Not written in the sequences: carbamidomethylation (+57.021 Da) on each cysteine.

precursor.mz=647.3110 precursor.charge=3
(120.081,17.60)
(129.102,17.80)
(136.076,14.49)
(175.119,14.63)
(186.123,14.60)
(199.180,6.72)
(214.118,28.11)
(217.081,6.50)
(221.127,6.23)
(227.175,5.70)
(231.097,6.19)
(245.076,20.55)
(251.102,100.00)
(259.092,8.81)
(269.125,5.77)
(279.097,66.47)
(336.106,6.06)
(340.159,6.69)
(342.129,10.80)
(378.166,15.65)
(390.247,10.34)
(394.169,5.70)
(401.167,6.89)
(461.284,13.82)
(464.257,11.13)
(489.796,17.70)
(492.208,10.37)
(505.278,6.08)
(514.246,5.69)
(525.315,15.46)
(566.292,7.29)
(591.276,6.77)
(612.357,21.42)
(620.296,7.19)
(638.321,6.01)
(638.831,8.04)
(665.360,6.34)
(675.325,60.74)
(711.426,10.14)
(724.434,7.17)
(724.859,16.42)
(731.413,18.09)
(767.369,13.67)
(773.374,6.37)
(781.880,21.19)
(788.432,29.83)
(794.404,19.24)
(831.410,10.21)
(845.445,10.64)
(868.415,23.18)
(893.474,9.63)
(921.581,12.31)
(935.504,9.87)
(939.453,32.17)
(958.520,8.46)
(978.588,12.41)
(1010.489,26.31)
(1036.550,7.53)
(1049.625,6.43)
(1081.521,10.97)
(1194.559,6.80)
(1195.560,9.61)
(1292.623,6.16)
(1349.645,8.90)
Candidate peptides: {"DYVNVGPNAAATFDDSRK": "99%"}
Formula: C83H126N24O30
Calculated monoisotopic mass: 1938.9072 Da
Precursor error: +2.1 ppm
Explained intensity: 60%
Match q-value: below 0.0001
Neutral mass: 1938.911 Da
Order not shown by the fragments: D1-Y2, S16-K18
Marked peaks:
- immonium F, 120.081
- y1-H2O+, 129.102
- immonium Y, 136.076
- internal VN-CO, 186.123
- internal VN, 214.118
- a2+, 251.102
- internal GPN, 269.125
- b2+, 279.097
- internal GPNA, 340.159
- b3+, 378.166
- y3+, 390.247
- b4+, 492.208
- y4+, 505.278
- b5+, 591.276
- y5+, 620.296
- y13++, 675.325
- y14++, 724.859
- y6+, 767.369
- y15-NH3++, 773.374
- y15++, 781.880
- y16++, 831.410
- y7+, 868.415
- y8+, 939.453
- y9+, 1010.489
- y10+, 1081.521
- y11+, 1195.560
- y12+, 1292.623
- y13+, 1349.645
Probable second peptide in the scan: EETFGPAVGIM[Oxidation]K (2+, m/z 647.82): b2+ 259.092, y7+ 731.413, y8+ 788.432, y9+ 935.504, y10+ 1036.550

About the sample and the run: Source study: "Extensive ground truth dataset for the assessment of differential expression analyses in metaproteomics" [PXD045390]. Digestion protease: trypsin. The peptide ions were fragmented by HCD; the mass spectrometer was Orbitrap Exploris 480.